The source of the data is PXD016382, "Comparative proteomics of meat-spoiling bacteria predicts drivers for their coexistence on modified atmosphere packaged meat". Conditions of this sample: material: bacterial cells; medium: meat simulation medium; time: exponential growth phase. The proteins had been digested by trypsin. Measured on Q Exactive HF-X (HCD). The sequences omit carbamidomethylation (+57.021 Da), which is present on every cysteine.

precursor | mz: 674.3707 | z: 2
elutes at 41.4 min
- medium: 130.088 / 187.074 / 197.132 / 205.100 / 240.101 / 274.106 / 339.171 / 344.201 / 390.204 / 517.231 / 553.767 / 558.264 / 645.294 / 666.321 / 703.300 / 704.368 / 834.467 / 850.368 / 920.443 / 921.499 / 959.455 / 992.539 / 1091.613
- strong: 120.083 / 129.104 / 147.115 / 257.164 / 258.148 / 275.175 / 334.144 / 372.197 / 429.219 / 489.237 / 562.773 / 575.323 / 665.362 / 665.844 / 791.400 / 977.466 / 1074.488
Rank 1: QQVASSITSIADK - 90%
Modified residues: none
Chemical formula: C56H98N16O22
Theoretical neutral mass: 1346.7042 Da
Mass error: +16.8 ppm
Cleavages seen: 5 of 12
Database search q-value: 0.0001
Source protein: Glucose-6-phosphate 1-dehydrogenase (zwf, A0A1D2LZM3)
Location: 59-71
Order taken from the database: S6-D12
What each peak is: 129.104 y1-H2O, 130.088 y1-NH3, 147.115 y1, 240.101 b2-NH3, 339.171 b3-NH3, 665.362 precursor-H2O++, 834.467 y8, 921.499 y9, 992.539 y10, 1091.613 y11